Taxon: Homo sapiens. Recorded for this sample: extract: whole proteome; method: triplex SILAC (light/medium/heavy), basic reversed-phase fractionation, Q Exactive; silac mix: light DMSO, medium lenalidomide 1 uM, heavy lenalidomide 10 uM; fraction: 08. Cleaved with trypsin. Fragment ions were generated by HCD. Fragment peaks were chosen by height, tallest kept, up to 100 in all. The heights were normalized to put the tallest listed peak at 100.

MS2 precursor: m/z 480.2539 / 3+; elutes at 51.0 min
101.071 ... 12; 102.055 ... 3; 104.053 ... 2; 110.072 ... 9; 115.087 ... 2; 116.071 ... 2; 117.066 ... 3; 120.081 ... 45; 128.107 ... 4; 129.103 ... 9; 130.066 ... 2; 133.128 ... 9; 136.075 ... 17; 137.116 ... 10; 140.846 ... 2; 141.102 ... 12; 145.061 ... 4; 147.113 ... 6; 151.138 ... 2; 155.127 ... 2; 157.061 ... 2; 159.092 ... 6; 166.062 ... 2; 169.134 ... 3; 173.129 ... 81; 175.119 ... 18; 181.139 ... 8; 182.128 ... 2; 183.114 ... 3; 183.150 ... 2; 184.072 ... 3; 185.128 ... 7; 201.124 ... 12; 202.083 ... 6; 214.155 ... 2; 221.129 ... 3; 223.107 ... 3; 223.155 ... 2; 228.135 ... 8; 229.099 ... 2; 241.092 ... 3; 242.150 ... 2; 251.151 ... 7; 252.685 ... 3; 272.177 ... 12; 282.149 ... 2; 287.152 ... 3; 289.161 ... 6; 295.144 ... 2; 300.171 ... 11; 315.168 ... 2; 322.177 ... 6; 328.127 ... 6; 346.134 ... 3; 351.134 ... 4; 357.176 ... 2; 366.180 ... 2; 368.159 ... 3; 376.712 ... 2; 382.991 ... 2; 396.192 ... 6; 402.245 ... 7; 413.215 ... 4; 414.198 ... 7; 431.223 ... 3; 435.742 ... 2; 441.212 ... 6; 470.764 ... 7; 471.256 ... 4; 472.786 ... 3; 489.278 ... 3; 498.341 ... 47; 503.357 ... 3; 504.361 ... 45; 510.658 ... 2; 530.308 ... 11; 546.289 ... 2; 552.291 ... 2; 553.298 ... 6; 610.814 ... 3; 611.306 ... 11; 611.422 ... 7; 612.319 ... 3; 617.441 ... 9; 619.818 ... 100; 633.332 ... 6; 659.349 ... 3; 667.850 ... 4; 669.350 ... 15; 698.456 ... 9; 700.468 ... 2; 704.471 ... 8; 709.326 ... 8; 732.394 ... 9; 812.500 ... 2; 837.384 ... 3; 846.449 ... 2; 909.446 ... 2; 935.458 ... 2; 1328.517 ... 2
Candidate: TVFREFEQLNR, firm, 99%
Mods: none
Formula: C64H99N19O19
Mass error: +2.4 ppm
Bond coverage: 10 of 10
Protein match: Cytochrome P450 1B1 (CYP1B1, Q16678)
Taxon: Homo sapiens
Ion assignments:
Q immonium: 101.071
E immonium: 102.055
F immonium: 120.081
a2+: 173.129
y1+: 175.119
b2-H2O+: 183.114
b2+: 201.124
QL-CO internal: 214.155
LN internal: 228.135
QL internal: 242.150
y2+: 289.161
y3+: 402.245
y4+: 530.308
y8++: 546.289
y9-H2O++: 610.814
y9-NH3++: 611.306
y9++: 619.818
b5+: 633.332
y5+: 659.349
y10++: 669.350
b7+: 909.446
y7+: 935.458